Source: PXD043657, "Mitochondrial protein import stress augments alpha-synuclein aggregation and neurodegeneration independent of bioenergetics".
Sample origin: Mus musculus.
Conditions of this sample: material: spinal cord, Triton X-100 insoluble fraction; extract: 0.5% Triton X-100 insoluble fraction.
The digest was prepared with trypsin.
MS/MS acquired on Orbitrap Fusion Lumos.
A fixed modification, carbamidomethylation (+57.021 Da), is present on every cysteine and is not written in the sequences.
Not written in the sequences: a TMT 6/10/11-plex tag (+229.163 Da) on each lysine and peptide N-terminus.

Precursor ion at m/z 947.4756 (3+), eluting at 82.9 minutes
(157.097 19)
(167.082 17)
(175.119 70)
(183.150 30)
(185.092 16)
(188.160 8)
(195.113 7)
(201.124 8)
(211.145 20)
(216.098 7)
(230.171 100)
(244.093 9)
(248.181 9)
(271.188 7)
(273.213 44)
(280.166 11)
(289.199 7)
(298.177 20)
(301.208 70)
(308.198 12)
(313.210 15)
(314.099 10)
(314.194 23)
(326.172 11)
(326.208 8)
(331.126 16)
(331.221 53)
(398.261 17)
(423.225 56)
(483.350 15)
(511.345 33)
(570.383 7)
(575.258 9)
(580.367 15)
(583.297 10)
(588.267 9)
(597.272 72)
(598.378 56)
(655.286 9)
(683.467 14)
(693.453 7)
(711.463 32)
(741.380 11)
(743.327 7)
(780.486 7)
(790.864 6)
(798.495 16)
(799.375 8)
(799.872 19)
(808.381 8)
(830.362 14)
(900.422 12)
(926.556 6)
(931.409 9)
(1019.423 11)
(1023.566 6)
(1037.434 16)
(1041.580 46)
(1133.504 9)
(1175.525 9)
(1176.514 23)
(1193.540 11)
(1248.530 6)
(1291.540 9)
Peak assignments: 175.119 [y1]; 331.221 [y2]; 1193.540 [y11]; 597.272 [y11++]; 808.381 [y15++]; 900.422 [y17++]; 301.208 [b1]; 398.261 [b2]; 511.345 [b3]; 598.378 [b4]; 711.463 [b5]; 798.495 [b6]; 926.556 [b7]; 1041.580 [b8]; 313.210 [y2-H2O]; 314.194 [y2-NH3]; 583.297 [y5-NH3]; 743.327 [y6-NH3]; 830.362 [y7-NH3]; 931.409 [y8-NH3]; 1175.525 [y11-H2O]; 1176.514 [y11-NH3]; 588.267 [y11-H2O++]; 1291.540 [y12-NH3]; 799.375 [y15-H2O++]; 799.872 [y15-NH3++]; 580.367 [b4-H2O]; 693.453 [b5-H2O]; 780.486 [b6-H2O]; 1023.566 [b8-H2O]; 273.213 [a1]; 483.350 [a3]; 570.383 [a4]; 683.467 [a5]; 157.097 [PS-CO internal]; 167.082 [PS-H2O internal]; 183.150 [PI-CO internal]; 185.092 [PS internal]; 195.113 [PP internal]; 201.124 [IS internal]; 211.145 [PI internal]; 216.098 [SQ internal]; 244.093 [QD internal]; 280.166 [PIS-H2O internal]; 298.177 [PIS internal]; 308.198 [PPL internal]; 326.172 [PLN[Deamidated] internal]; 331.126 [SQD internal]; 423.225 [PPLN[Deamidated] internal]; 230.171 [whole tag]
Candidate: APISLSQDPSPPLN[Deamidated]GSTTSCGPDRR
Confidence: firm
PTMs: deamidation on N14
Molecular formula: C115[13C]4H195N34[15N]O43S
Calculated mass: 2839.3973 Da
Precursor error: +2.7 ppm
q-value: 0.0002
Protein match: Microtubule-associated protein 1A (Map1a, Q9QYR6)
Protein positions: 2039-2063
Taxon: Mus musculus